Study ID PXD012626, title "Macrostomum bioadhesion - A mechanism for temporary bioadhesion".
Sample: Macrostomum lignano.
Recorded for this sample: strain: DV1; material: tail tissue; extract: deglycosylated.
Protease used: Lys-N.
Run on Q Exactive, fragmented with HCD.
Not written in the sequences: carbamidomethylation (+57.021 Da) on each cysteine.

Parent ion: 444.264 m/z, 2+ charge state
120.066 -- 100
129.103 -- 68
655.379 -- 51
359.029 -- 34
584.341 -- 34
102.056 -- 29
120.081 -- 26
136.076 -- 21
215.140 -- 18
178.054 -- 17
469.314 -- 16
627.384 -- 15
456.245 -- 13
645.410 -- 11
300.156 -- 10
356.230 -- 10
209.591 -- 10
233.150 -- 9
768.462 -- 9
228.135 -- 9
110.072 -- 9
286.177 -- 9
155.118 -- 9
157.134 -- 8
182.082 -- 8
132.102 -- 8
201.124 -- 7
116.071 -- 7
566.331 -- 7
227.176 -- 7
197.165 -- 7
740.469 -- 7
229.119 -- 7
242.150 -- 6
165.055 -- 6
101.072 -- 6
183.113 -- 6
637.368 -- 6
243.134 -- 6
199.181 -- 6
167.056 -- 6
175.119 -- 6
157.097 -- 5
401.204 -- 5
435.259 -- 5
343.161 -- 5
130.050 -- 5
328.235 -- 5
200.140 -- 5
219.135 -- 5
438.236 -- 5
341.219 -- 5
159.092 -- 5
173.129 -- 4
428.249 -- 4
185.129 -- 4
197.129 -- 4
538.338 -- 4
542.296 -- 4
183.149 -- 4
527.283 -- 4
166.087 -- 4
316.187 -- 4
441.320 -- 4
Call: KAGVLDALT (confidence 99%)
Mods: none
Elemental formula: C39H70N10O13
Calculated mass: 886.5124 Da
Matched intensity: 62%
Bond coverage: 6 of 8
Observed mass: 886.513 Da
Fragment annotation: 120.07 -> y1, 233.15 -> y2, 200.14 -> b2, 356.23 -> b4, 469.31 -> b5, 584.34 -> b6, 655.38 -> b7, 768.46 -> b8, 102.06 -> y1-H2O, 215.14 -> y2-H2O, 286.18 -> y3-H2O, 401.20 -> y4-H2O, 183.11 -> b2-NH3, 566.33 -> b6-H2O, 637.37 -> b7-H2O, 328.24 -> a4, 441.32 -> a5, 627.38 -> a7, 740.47 -> a8, 435.26 -> precursor-H2O++, 129.10 -> int GV-CO, 157.10 -> int GV, 157.13 -> int AL-CO, 185.13 -> int AL, 201.12 -> int LD-CO, 228.14 -> int AGV, 229.12 -> int LD, 300.16 -> int LDA, 341.22 -> int AGVL